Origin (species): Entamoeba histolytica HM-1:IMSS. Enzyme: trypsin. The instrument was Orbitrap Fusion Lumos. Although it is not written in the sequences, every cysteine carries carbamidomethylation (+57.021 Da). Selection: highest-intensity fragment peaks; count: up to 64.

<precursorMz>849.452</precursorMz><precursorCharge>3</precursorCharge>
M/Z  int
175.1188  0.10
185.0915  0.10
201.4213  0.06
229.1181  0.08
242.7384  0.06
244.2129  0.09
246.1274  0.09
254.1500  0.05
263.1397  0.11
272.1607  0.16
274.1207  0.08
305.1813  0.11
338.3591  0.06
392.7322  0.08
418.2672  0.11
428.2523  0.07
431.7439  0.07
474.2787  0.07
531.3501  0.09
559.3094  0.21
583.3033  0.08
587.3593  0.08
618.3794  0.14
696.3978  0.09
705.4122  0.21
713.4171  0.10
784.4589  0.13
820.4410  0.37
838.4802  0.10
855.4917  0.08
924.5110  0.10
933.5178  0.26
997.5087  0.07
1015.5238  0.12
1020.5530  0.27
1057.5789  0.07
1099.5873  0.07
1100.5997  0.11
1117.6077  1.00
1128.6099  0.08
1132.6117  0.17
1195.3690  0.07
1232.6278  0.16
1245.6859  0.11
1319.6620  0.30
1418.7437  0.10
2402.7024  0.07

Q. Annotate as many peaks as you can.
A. y3 +GTK 305.1813; y4 +L 418.2672; y5 +L 531.3501; y6 +S 618.3794; y7 +S 705.4122; y8 +D 820.4410; y9 +I 933.5178; y10 +S 1020.5530; y11 +P 1117.6077; y11(2+) 559.3094; y12 +D 1232.6278; y13 +S 1319.6620; y14 +V 1418.7437; b3 +TGI 272.1607; b7 713.4171; b8 +A 784.4589; b9 +A 855.4917; b10 +C 1015.5238; b11 +I 1128.6099; y11-H2O 1099.5873; b3-H2O 254.1500; b6-NH3 583.3033; b7-NH3 696.3978; b10-H2O 997.5087; internal PS 185.0915; internal ID 229.1181; internal CI-CO 246.1274; internal CI 274.1207

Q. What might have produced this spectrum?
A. TGILTNLAACIVSDPSIDSSLLGTK, 99%

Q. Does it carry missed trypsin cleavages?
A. None present.

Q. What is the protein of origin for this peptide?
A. Signal recognition particle subunit SRP72 (EHI_131200, C4LXI8), residues 100 to 124.

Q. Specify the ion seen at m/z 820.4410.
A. The peak at m/z 820.4410 is assigned to y8, which represents the last 8 residues (DSSLLGTK), charge 1+.